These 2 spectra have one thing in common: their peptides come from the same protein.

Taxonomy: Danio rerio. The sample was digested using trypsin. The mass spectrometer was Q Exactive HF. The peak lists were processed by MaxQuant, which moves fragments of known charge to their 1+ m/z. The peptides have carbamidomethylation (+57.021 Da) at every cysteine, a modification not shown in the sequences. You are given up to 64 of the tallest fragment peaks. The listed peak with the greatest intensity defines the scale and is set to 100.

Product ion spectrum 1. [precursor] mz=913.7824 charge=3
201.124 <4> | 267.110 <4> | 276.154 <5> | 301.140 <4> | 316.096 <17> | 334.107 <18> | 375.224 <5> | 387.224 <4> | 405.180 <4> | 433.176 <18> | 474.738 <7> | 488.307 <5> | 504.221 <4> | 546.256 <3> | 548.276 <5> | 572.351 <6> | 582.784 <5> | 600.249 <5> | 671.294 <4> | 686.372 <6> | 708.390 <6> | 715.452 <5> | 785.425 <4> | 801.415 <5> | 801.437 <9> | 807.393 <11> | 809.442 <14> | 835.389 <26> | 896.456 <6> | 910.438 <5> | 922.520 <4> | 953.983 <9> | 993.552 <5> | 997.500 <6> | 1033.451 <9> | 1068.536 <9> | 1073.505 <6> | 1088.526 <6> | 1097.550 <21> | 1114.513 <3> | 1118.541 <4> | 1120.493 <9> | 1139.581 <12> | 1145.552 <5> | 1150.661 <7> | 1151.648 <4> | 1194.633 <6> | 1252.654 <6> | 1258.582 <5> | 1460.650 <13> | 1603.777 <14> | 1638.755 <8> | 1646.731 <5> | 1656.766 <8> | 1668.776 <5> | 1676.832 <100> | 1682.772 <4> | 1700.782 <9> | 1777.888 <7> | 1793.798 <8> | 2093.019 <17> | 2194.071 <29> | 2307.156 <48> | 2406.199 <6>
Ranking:
  DSMVITWERPTNDGGSAITGYIVEK (prob. 99%)
Fragment ions:
| m/z | ion |
|---|---|
| 276.15 | y2 |
| 375.22 | y3 |
| 488.31 | y4 |
| 708.39 | y6 |
| 809.44 | y7 |
| 922.52 | y8 |
| 993.55 | y9 |
| 1194.63 | y12 |
| 1777.89 | y17 |
| 953.98 | y18++ |
| 2093.02 | y19 |
| 2194.07 | y20 |
| 1097.55 | y20++ |
| 2307.16 | y21 |
| 2406.20 | y22 |
| 334.11 | b3 |
| 433.18 | b4 |
| 546.26 | b5 |
| 1118.54 | b9 |
| 1603.78 | y16-H2O |
| 1088.53 | y20-H2O++ |
| 1145.55 | y21-NH3++ |
| 316.10 | b3-H2O |
| 405.18 | a4 |

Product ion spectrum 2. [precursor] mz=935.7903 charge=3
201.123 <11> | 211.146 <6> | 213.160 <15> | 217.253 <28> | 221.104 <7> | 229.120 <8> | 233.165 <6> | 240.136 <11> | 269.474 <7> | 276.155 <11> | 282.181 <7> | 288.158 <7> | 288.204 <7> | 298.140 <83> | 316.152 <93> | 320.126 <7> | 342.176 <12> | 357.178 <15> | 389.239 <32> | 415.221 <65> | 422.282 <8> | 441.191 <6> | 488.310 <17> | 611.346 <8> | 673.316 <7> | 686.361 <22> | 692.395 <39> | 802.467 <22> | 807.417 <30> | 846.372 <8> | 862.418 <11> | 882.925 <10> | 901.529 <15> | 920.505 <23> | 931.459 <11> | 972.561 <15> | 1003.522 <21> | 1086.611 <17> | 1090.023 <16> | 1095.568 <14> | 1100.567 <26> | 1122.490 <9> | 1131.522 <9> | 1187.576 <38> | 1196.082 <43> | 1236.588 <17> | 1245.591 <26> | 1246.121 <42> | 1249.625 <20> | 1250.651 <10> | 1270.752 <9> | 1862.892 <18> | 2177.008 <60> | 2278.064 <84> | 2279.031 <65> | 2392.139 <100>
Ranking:
  DSIVLTWERPEDDGGSQIDGFVLEK (prob. 99%)
Fragment ions:
| m/z | ion |
|---|---|
| 276.16 | y2 |
| 389.24 | y3 |
| 488.31 | y4 |
| 692.40 | y6 |
| 807.42 | y7 |
| 920.51 | y8 |
| 1249.63 | y12 |
| 931.46 | y17++ |
| 2177.01 | y19 |
| 2278.06 | y20 |
| 1196.08 | y21++ |
| 1245.59 | y22++ |
| 316.15 | b3 |
| 415.22 | b4 |
| 1100.57 | b9 |
| 1187.58 | y21-NH3++ |
| 1236.59 | y22-H2O++ |
| 298.14 | b3-H2O |
| 611.35 | b6-H2O |
| 288.16 | a3 |
| 201.12 | int. SI |
| 213.16 | int. IV |
| 320.13 | int. DGF |
| 357.18 | int. QID |

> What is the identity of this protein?
Titin isoform X1 (ttn.2, A0AC58GHF7).